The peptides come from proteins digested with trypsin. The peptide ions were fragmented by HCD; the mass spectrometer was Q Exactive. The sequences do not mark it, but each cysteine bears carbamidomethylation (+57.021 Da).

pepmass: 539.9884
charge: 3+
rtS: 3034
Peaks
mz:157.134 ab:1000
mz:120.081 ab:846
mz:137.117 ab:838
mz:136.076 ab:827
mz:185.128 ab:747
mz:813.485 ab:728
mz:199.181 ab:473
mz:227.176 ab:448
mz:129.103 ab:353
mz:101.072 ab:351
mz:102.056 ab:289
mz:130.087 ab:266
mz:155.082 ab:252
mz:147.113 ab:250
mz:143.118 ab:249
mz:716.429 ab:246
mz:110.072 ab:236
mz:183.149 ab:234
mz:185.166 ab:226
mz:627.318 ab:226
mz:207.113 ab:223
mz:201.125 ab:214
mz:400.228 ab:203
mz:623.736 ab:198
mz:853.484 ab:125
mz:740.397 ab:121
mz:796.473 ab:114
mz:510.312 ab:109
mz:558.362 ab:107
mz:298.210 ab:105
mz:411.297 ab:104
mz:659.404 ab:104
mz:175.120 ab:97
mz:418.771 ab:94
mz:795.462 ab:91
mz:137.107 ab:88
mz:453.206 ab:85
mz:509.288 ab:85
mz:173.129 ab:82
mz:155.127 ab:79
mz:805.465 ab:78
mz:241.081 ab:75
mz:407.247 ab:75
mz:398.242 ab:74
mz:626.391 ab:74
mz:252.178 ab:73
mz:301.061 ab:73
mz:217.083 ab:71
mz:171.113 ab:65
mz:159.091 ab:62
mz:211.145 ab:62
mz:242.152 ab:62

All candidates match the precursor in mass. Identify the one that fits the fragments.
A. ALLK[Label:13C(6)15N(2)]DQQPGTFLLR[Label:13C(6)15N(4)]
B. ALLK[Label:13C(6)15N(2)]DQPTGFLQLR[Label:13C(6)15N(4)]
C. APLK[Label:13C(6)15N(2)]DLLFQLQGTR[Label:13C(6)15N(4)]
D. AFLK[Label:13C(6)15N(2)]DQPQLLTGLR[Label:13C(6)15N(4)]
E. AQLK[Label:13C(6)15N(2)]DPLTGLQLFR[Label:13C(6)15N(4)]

Pick A, ALLK[Label:13C(6)15N(2)]DQQPGTFLLR[Label:13C(6)15N(4)]. Compare the matched b and y ions: 9 for A, 2 for B, 1 for C, 2 for D and 1 for E.

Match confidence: 0.99
Fragment ions:
101.072 imm(Q)
120.081 imm(F)
157.134 a2
185.128 b2
298.210 b3
398.242 y7-H2O²⁺
407.247 y7²⁺
411.297 y3
558.362 y4
659.404 y5
716.429 y6
795.462 y7-H2O
796.473 y7-NH3
805.465 b7
813.485 y7